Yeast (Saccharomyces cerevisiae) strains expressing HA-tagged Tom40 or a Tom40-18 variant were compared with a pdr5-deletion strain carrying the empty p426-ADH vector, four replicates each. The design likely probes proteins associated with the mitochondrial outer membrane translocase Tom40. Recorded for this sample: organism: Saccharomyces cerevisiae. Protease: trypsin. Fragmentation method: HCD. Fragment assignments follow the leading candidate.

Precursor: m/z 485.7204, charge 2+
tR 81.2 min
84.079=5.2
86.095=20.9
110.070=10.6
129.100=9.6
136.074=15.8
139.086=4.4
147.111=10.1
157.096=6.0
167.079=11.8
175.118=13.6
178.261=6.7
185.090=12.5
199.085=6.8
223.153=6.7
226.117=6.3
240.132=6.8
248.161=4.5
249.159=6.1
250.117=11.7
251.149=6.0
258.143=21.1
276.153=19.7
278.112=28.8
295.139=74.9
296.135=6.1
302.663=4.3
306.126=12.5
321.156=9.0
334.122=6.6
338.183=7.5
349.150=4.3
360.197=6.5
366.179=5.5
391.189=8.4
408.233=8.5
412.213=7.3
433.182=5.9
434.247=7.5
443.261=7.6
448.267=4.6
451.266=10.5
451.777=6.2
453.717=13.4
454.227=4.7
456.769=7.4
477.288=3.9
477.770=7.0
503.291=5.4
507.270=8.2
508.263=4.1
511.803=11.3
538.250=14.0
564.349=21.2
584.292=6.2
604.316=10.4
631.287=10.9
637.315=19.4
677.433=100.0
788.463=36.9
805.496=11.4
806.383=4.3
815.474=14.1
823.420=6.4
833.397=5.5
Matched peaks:
- 147.11: y1
- 276.15: y2
- 391.19: y3
- 538.25: y4
- 637.32: y5
- 334.12: b2
- 433.18: b3
- 129.10: y1-18
- 258.14: y2-18
- 806.38: y6-17
- 631.29: b5-64
- 306.13: a2
- 453.72: precursor-64^2
- 84.08: imm(K-17)
Candidate: M[Oxidation]WVFDEK (confidence 0.99)
Bonds covered: 5 of 6 | Order not fixed by the main ion series: M1-W2